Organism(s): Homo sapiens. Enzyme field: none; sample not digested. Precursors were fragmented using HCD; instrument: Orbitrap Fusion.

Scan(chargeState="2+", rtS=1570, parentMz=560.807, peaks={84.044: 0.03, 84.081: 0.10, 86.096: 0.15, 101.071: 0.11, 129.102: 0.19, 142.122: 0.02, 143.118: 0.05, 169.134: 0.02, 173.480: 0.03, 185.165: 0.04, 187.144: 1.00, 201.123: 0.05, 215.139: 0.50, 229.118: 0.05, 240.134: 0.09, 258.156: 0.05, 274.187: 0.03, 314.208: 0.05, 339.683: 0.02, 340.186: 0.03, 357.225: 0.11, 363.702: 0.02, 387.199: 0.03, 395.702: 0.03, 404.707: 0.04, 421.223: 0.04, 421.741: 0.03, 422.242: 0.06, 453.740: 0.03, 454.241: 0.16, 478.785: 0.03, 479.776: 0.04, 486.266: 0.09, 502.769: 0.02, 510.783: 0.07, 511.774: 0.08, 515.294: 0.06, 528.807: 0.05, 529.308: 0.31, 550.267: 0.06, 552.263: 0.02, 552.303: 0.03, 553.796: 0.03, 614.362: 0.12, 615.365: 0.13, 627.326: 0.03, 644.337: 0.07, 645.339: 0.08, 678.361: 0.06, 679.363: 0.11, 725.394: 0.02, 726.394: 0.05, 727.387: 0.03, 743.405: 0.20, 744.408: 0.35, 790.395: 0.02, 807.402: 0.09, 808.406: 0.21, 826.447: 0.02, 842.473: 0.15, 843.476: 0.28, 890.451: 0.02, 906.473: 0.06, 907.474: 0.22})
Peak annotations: 84.044 is immonium E-H2O, 84.081 is immonium K-NH3, 86.096 is immonium L/I, 187.144 is a2, 215.139 is b2, 274.187 is y2, 314.208 is b3, 339.683 is y5++, 357.225 is y3-CH4SO, 421.223 is y3, 421.741 is y7-CH4SO++, 453.740 is y7++, 486.266 is y4-CH4SO, 528.807 is p-CH4SO++, 550.267 is y4, 614.362 is y5-CH4SO, 678.361 is y5, 743.405 is y6-CH4SO, 807.402 is y6, 842.473 is y7-CH4SO, 906.473 is y7
Candidate peptides:
1) TLVEKEM(+15.99)RV, 99%
Monoisotopic mass: 1119.5958 Da
Cleavages seen: 6 of 8
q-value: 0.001
Species: Homo sapiens
Precursor neutral mass: 1119.599 Da
Order not shown by the fragments: T1-L2, R8-V9